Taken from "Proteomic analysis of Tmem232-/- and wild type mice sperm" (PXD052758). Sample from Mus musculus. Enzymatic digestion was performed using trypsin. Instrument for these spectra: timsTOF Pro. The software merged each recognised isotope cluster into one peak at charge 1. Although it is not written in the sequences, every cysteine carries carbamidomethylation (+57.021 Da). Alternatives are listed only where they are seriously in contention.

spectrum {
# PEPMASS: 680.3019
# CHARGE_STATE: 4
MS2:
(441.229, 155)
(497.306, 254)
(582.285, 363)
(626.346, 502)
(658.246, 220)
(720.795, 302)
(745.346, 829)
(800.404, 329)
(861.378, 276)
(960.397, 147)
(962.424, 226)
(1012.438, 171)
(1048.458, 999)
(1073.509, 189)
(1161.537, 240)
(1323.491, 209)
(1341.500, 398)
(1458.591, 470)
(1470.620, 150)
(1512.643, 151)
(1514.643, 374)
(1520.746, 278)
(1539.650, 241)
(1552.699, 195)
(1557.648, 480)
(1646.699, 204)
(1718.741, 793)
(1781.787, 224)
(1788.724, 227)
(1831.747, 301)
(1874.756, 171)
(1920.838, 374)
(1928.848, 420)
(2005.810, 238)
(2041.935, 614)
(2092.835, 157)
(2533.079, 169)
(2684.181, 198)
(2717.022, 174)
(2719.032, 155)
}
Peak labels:
y5: 582.29
y6: 745.35
y9: 1048.46
y10: 1161.54
y16: 1831.75
y18: 2005.81
y19: 2092.84
y23: 2533.08
b5: 497.31
b6: 626.35
b8: 800.40
b14: 1458.59
b15: 1557.65
b13-H2O: 1341.50
b14-H2O++: 720.80
b15-H2O: 1539.65
internal-PTLE: 441.23
Peptide: GKPTLESSSDAM(+15.99)TVVLSTDYANSYK and a calcium ion in place of two protons (+37.947 Da), position not fixed by the fragments
Assignment confidence: 0.40
Alternative assignments: none of these (confidence 0.60)
Neutral mass: 2717.178 Da